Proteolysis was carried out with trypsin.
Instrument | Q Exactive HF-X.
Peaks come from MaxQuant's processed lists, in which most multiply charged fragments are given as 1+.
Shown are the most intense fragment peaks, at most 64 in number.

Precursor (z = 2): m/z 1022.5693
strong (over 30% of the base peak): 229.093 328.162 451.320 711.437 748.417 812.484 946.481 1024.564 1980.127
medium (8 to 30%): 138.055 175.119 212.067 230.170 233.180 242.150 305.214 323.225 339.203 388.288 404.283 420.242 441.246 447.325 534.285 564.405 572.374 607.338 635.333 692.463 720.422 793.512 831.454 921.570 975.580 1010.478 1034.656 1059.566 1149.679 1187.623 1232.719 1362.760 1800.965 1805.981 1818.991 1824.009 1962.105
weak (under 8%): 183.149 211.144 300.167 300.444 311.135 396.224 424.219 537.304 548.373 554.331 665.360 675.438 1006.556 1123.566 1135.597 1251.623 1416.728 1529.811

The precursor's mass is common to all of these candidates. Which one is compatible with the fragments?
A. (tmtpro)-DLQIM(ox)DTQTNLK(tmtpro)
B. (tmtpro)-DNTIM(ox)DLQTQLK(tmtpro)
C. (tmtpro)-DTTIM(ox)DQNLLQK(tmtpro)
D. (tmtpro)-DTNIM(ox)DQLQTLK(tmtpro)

Answer: B, (tmtpro)-DNTIM(ox)DLQTQLK(tmtpro).

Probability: 99%
Fragment ions: cleaved tag 305.214, b1+ 420.242, y1+ 451.320, b2+ 534.285, y2+ 564.405, a3+ 607.338, b3+ 635.333, y3-NH3+ 675.438, y3+ 692.463, a4+ 720.422, b4+ 748.417, y4+ 793.512, b5-CH4SO+ 831.454, y5+ 921.570, b6-CH4SO+ 946.481, b6+ 1010.478, y6+ 1034.656, b7-CH4SO+ 1059.566, b7+ 1123.566, y7+ 1149.679, b8-CH4SO+ 1187.623, y8-CH4SO+ 1232.719, b8+ 1251.623, b10-CH4SO+ 1416.728, b11-CH4SO+ 1529.811